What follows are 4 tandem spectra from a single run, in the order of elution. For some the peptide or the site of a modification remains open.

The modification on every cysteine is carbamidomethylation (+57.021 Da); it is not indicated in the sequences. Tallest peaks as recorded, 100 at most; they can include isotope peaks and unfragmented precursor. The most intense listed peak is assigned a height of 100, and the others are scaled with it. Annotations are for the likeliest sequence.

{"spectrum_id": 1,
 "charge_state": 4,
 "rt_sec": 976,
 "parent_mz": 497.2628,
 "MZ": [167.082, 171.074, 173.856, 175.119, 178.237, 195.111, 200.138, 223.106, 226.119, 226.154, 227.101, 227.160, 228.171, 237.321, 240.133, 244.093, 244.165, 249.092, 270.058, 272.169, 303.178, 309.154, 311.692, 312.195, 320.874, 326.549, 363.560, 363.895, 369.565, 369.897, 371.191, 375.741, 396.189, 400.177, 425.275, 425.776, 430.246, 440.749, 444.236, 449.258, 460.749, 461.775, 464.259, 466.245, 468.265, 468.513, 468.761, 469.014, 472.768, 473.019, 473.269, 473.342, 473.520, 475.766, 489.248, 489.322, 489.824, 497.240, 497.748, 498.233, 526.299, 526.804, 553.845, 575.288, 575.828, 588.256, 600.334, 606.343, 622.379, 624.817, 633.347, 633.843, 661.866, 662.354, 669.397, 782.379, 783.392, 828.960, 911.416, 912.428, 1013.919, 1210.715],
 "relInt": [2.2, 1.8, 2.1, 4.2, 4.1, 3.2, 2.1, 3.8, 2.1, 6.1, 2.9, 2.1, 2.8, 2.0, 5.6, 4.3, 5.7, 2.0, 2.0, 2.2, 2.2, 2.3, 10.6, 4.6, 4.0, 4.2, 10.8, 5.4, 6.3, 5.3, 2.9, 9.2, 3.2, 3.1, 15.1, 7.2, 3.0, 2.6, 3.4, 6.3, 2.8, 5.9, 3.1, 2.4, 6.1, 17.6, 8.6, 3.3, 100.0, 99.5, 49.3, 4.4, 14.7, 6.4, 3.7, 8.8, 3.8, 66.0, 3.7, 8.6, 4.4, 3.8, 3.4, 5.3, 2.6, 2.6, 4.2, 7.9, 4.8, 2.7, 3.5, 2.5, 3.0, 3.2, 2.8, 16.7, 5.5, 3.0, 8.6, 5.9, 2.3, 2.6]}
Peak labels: 175.119 y1, 272.169 y2, 303.178 y5-17^2, 311.692 y5^2, 312.195 y5^2 M+1, 326.549 y8^3, 369.565 y9^3, 369.897 y9^3 M+1, 375.741 y6^2, 425.275 y7^2, 425.776 y7^2 M+1, 472.768 p-98^4, 473.019 p-98^4 M+1, 473.269 p-98^4 M+2, 473.520 p-98^4 M+3, 489.322 y8^2, 489.824 y8^2 M+1, 553.845 y9^2, 622.379 y5, 782.379 b8-98, 911.416 b9-98
First choice: AGLREGS(ph)EEKVKPPRPR
P(correct): 90%
Share of listed intensity explained: 55%

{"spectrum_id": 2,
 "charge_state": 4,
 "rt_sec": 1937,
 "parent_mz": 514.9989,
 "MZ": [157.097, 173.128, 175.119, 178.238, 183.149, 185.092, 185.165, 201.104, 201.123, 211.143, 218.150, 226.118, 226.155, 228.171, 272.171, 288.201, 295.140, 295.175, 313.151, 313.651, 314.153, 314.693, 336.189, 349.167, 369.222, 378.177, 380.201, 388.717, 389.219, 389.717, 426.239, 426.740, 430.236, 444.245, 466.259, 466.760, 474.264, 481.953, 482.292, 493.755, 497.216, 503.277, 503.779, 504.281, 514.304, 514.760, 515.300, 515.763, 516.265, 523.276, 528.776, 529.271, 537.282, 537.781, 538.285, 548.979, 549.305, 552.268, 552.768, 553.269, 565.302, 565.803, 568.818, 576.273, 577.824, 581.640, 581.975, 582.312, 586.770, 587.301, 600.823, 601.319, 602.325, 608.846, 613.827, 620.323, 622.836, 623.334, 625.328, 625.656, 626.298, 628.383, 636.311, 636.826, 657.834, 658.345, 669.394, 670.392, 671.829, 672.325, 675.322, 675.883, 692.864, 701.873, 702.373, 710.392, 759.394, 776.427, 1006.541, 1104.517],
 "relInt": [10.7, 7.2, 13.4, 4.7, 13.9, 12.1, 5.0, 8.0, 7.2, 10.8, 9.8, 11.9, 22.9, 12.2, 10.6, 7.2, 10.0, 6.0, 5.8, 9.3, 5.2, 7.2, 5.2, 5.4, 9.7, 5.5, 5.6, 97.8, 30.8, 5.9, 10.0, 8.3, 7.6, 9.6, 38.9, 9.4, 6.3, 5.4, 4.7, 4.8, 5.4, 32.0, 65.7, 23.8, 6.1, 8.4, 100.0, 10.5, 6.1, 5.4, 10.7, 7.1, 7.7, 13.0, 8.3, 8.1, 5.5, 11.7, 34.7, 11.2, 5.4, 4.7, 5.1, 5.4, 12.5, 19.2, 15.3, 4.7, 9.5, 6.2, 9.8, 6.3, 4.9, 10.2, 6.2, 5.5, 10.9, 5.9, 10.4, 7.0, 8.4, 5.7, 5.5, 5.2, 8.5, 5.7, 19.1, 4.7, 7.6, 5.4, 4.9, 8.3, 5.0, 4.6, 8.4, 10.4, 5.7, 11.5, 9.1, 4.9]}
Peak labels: 173.128 a2, 175.119 y1, 201.123 b2, 295.140 internal-PQS-18, 313.151 internal-PQS, 380.201 y6-17^2, 388.717 y6^2, 389.219 y6^2 M+1, 389.717 y6^2 M+2, 430.236 y7-98^2, 537.781 y9-98^2, 538.285 y9-98^2 M+1, 565.302 y4-17, 586.770 y9^2, 622.836 y11-98^2, 623.334 y11-98^2 M+1, 626.298 b6-18, 636.311 y10^2, 658.345 y12-98^2, 671.829 y11^2, 701.873 y13-98^2, 759.394 y6-17, 776.427 y6
First choice: LSMPQSAAVNTT(ph)PPHNRR
P(correct): 95%
Next best: LSMPQSAAVNT(ph)TPPHNRR 5%
Same sequence; the site is what is uncertain.
Share of listed intensity explained: 25%

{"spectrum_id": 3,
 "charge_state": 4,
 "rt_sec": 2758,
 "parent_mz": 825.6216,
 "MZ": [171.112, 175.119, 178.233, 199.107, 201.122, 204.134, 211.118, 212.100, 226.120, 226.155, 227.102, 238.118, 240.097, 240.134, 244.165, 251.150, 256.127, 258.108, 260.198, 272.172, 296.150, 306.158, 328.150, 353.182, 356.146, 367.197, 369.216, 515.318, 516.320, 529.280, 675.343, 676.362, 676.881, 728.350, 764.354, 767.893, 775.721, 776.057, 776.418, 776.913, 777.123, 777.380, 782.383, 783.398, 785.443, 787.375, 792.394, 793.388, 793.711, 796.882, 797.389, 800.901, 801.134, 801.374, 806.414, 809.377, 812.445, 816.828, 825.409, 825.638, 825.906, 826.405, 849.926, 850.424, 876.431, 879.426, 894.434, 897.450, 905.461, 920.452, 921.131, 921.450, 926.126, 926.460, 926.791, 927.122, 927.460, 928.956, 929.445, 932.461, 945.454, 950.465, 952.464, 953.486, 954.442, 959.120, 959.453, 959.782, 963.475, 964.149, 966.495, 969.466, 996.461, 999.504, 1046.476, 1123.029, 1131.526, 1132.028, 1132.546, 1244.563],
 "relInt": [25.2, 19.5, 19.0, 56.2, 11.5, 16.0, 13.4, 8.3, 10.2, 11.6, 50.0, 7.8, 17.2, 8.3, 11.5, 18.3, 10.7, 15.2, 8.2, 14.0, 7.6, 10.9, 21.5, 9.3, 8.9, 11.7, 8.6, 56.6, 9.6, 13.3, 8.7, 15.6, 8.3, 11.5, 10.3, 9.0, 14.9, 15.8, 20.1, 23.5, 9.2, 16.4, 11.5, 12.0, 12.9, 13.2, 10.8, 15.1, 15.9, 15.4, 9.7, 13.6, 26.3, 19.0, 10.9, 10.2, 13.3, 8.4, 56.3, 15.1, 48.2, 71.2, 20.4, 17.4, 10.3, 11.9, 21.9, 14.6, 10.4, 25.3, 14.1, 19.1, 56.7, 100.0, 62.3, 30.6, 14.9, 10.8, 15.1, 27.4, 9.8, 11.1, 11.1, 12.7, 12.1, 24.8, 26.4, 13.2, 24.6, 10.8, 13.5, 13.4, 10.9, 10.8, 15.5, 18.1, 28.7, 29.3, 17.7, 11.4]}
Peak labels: 171.112 a2, 199.107 b2, 201.122 y4-17^2, 238.118 internal-PGT-18, 240.134 internal-PAA, 256.127 internal-PGT, 260.198 y2, 328.150 b3, 369.216 internal-PGTL, 515.318 y5, 516.320 y5 M+1, 676.362 y14^2, 801.134 p-98^4, 806.414 y16^2, 812.445 y8, 849.926 y17^2, 850.424 y17^2 M+1, 920.452 y19-17^2, 928.956 y19^2
First choice: TPEPLS(ph)RTGS(ph)QEGTSMEGSRPAAPAEPGTLK
P(correct): 45%
Next best: TPEPLSRT(ph)GS(ph)QEGTSMEGSRPAAPAEPGTLK 20%; TPEPLS(ph)RT(ph)GSQEGTSMEGSRPAAPAEPGTLK 15%; something unlisted 20%
Same sequence; the site is what is uncertain.

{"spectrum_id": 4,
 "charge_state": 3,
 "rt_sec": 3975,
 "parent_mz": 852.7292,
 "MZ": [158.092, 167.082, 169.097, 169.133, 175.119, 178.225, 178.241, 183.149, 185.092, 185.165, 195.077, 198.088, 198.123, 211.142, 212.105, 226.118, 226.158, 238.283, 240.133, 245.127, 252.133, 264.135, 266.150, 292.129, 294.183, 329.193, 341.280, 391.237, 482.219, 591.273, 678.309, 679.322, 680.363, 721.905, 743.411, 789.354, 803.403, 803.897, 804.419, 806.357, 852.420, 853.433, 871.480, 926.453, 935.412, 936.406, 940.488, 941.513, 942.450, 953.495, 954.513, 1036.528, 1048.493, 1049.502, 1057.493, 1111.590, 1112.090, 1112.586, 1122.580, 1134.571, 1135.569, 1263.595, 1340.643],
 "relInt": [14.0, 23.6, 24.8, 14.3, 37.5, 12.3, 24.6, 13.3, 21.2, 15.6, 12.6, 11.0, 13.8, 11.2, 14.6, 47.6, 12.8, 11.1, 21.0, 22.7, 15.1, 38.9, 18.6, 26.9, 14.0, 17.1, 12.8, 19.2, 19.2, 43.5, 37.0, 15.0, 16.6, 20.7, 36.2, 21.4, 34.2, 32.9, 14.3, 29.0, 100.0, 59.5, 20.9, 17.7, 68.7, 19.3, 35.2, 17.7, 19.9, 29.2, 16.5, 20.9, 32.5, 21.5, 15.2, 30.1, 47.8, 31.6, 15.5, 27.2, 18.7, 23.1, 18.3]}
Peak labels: 158.092 y1-17, 175.119 y1, 329.193 b3, 591.273 y5, 678.309 y6, 743.411 b7, 806.357 y7, 871.480 b8, 935.412 y8, 940.488 b9-98, 1048.493 y9, 1049.502 y9 M+1, 1263.595 y11
First choice: TARPFGIQS(ph)PGTSQIEQSPMMGR
P(correct): 95%
Share of listed intensity explained: 27%

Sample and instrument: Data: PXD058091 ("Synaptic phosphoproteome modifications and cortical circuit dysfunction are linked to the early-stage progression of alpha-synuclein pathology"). The sample analysed here came from Mus musculus. Sample details: strain: C57; material: sensorimotor cortex homogenate; treatment: alpha-synuclein preformed fibrils; time: 3 months post-injection; extract: phosphopeptide enrichment (PolyMAC). enzyme=trypsin. The fragmentation method was HCD, and the measurements were made on Orbitrap Fusion Lumos.